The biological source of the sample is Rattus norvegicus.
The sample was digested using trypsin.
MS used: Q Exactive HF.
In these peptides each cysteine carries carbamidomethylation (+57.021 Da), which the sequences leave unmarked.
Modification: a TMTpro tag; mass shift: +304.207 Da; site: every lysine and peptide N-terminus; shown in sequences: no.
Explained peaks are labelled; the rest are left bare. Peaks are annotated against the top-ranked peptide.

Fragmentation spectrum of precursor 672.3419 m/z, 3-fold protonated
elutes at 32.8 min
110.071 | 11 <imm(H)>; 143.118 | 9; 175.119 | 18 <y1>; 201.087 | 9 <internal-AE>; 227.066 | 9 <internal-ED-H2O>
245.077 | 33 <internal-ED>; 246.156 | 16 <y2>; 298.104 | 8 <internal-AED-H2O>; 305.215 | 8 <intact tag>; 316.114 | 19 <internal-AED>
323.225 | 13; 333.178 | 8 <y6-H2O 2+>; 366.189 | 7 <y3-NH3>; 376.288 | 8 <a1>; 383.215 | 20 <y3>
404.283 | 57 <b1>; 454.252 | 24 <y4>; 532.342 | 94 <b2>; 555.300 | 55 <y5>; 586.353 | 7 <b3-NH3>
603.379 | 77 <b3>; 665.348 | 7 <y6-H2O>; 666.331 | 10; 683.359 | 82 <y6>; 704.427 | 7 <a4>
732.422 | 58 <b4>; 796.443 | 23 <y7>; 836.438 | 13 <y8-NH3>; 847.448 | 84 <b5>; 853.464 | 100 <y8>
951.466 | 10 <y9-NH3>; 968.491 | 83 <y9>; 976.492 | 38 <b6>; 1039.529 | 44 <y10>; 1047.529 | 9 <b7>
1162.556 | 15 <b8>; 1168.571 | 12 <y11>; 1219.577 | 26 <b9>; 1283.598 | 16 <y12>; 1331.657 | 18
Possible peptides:
1) VQAEDEAN(deam)GLQTAHAR, 0.99
Molecular formula: C77[13C]7H136N24[15N]2O31
Calculated monoisotopic mass: 2014.0040 Da
Mass error: -0.1 ppm
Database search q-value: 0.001
Residues the ladder does not order: none